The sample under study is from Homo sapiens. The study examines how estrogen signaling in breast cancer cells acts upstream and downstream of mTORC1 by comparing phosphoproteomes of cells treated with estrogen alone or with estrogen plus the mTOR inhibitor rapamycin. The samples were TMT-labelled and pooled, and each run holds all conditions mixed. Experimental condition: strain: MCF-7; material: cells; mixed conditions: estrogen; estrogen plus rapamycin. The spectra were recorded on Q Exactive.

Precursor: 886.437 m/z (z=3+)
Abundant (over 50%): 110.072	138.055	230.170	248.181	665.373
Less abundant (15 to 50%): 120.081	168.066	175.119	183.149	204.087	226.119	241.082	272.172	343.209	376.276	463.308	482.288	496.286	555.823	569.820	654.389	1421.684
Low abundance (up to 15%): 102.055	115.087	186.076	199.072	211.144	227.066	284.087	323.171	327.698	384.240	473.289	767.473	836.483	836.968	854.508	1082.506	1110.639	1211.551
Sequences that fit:
- [TMT6plex]-RANT[Phospho]LSHFPIEC[Carbamidomethyl]QEPPQPAR, 98%
Formula: C109[13C]4H179N33[15N]O36PS | Calculated mass: 2656.2784 Da | Explained intensity: 59% | Source protein: TBC1 domain family member 1 (TBC1D1, Q86TI0) | Location: 593-612 | Species: Homo sapiens | Precursor neutral mass: 2656.289 Da | Order taken from the database: R1-F8, P9-I10, C12-E14, P15-Q17, P18-A19
Fragment ions: [(665.373, "y6"), (230.170, "intact tag"), (110.072, "Imm-H"), (175.119, "y1"), (183.149, "internal PI-CO"), (496.286, "b7-H3PO4^2"), (343.209, "y3"), (1421.684, "y12"), (226.119, "internal PQ"), (654.389, "b4-H3PO4"), (120.081, "Imm-F"), (569.820, "b8-H3PO4^2"), (102.055, "Imm-E"), (327.698, "b4-H3PO4^2"), (1211.551, "y10"), (211.144, "internal PI"), (767.473, "b5-H3PO4"), (323.171, "internal PPQ"), (384.240, "b5-H3PO4^2"), (854.508, "b6-H3PO4"), (1082.506, "y9")]